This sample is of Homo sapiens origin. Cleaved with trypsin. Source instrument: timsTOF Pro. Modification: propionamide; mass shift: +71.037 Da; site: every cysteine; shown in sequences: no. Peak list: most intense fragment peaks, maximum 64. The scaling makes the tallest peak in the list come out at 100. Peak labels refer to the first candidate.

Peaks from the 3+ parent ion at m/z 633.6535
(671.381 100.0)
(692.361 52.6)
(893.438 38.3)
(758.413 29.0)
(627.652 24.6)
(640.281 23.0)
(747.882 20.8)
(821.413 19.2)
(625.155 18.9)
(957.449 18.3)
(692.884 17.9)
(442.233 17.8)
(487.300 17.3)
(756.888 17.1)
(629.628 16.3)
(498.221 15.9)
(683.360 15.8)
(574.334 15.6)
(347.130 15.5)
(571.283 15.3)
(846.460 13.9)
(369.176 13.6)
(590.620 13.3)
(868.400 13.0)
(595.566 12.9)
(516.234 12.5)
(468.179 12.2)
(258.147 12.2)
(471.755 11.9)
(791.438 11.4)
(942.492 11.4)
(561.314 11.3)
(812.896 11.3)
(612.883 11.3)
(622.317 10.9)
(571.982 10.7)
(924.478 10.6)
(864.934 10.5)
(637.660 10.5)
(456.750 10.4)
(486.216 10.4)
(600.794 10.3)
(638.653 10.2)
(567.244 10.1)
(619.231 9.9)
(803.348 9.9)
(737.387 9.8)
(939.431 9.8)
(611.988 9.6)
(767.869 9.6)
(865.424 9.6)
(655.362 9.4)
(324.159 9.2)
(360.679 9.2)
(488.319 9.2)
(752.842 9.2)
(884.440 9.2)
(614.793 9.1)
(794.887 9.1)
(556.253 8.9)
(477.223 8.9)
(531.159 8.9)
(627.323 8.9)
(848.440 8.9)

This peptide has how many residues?
It contains 18 residues.

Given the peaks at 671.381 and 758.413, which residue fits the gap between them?
The gap comes to 87.032. The residue that fits is serine (S), residue mass 87.032.

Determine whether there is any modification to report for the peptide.
Nope.

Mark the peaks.
487.300 -> y4, 574.334 -> y5 +S, 671.381 -> y6 +P, 758.413 -> y7 +S, 942.492 -> y9 +PS, 471.755 -> y9^2+, 692.361 -> y13^2+, 756.888 -> y14^2+ +E, 821.413 -> y15^2+ +E, 864.934 -> y16^2+ +S, 893.438 -> y17^2+ +G, 258.147 -> b3 +LGS, 516.234 -> b5 +EE, 957.449 -> b9, 571.283 -> b11^2+ +PS, 614.793 -> b12^2+ +S, 924.478 -> y9-H2O, 683.360 -> y13-H2O^2+, 747.882 -> y14-H2O^2+, 812.896 -> y15-NH3^2+, 884.440 -> y17-H2O^2+, 369.176 -> b4-H2O, 498.221 -> b5-H2O, 939.431 -> b9-H2O, 627.652 -> p-H2O^3+, 442.233 -> internal EPSK

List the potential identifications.
1. LGSEEPSKEPSSPSAQLR, probability 99%

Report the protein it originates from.
Rab effector MyRIP (MYRIP, Q8NFW9), residues 532 to 549.